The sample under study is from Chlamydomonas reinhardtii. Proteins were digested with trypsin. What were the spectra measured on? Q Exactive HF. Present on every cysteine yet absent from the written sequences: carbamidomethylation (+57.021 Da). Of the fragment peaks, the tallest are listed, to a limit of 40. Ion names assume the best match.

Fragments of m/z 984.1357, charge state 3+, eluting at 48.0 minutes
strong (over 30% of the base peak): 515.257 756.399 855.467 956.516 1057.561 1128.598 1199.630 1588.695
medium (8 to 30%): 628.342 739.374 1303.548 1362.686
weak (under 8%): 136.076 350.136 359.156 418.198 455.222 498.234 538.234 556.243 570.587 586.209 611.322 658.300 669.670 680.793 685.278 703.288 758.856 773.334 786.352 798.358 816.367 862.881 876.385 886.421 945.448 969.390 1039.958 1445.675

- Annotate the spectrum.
  Imm-Y 136.076; int DYA 350.136; b4 359.156; y4 418.198; y5-NH3 498.234; y5 515.257; b7-H2O 556.243; y6-NH3 611.322; y6 628.342; b14++ 680.793; b8-H2O 685.278; b8 703.288; y14++ 739.374; y7 756.399; b9-H2O 798.358; b9 816.367; y8 855.467; b17++ 876.385; y9 956.516; b21-NH3++ 1039.958; y10 1057.561; y11 1128.598; y12 1199.630; b13 1303.548; y13 1362.686; b16 1588.695

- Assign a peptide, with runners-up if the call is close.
  VGSDGSAELKEDDGIDYAATTVQLPGGER (prob. 99%)

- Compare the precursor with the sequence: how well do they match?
  m/z calculated: 984.1353. Resulting error: +0.4 ppm.

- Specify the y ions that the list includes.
  y4, y5, y6, y7, y8, y9, y10, y11, y12, y13 and y14.

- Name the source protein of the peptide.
  Oxygen-evolving enhancer protein 1, chloroplastic (PSBO, P12853), residues 141 to 169; number of other genes with the same peptide: 1.